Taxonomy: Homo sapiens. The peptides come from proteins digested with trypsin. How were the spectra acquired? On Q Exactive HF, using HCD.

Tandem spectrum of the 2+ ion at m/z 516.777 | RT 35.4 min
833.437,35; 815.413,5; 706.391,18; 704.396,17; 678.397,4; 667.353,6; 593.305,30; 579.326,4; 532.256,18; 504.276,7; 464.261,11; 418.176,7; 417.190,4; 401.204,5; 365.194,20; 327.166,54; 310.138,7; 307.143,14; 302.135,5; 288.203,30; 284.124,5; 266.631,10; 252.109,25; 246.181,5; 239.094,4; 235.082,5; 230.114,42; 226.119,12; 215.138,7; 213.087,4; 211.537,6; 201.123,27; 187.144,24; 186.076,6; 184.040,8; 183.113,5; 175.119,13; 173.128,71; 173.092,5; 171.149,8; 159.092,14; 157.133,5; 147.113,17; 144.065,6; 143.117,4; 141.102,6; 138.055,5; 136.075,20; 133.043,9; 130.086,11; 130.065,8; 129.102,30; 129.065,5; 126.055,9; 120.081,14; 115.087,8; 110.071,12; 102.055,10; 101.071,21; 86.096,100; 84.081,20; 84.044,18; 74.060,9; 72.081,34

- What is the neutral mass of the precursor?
  Mass (neutral) 1031.539 Da, computed as (m/z − 1.00728) × 2.

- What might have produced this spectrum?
  NHLVEIPPN
P(correct): 99%

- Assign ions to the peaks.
  m/z 230.114: y2
m/z 327.166: y3
m/z 252.109: b2
m/z 365.194: b3
m/z 464.261: b4
m/z 593.305: b5
m/z 706.391: b6
m/z 213.087: y2-NH3
m/z 310.138: y3-NH3
m/z 235.082: b2-NH3
m/z 678.397: a6
m/z 72.081: immonium V
m/z 84.044: immonium E-H2O
m/z 86.096: immonium L/I
m/z 102.055: immonium E
m/z 110.071: immonium H